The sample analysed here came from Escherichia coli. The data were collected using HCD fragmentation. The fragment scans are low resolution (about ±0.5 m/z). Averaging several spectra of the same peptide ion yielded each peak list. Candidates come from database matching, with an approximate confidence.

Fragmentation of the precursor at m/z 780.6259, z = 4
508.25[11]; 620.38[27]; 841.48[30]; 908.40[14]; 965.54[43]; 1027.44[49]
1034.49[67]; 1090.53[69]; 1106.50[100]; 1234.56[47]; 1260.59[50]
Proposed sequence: NLAQQKPNDPEQVYAYGLYLSGHDQDR
Match probability: 0.60
Annotated peaks: 1090.53 [y9], 1106.50 [b10], 1260.59 [y11]